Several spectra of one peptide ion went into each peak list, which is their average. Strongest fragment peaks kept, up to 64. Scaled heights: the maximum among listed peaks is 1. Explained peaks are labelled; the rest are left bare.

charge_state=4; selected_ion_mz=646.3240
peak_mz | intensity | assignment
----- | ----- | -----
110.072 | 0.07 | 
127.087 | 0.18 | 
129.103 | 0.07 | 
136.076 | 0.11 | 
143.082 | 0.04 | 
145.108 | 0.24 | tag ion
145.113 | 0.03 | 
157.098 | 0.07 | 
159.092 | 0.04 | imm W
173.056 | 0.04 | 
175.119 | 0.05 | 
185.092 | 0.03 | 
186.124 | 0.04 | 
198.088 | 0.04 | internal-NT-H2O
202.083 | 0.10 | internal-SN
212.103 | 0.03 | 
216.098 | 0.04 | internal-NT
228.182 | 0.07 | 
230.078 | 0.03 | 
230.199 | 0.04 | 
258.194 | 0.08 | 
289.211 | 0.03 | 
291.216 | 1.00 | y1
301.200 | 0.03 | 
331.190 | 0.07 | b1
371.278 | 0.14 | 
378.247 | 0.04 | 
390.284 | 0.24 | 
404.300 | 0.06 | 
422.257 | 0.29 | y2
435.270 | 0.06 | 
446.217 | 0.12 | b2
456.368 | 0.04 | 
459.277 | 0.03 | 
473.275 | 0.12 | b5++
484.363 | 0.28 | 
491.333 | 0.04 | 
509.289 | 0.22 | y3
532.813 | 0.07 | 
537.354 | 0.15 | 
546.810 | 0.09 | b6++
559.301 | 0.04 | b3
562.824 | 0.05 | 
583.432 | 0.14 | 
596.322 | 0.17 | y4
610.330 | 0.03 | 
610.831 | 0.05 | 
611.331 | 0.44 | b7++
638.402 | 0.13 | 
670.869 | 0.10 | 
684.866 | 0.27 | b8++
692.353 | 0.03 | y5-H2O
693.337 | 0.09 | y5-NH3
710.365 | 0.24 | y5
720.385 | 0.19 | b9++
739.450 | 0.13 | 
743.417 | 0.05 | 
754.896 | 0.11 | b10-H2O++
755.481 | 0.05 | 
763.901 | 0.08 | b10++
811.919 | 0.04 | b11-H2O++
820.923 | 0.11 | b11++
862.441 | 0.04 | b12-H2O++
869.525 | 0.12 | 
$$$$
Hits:
  (+144.10)-WDLNK(+144.10)FEFASNTMNSSMK(+144.10), 99%
PTMs: an iTRAQ 4-plex tag on the N-terminus, an iTRAQ 4-plex tag on K5 and an iTRAQ 4-plex tag on K18
Chemical formula: C106[13C]9H176N27[15N]3O33S2
Theoretical neutral mass: 2581.2671 Da
Share of listed intensity explained: 58%
Bond coverage: 15 of 17
Stretches of unproven order: N4-K5, T12-M13

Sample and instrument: The origin of the sample is Plasmodium falciparum. Acquired with HCD fragmentation.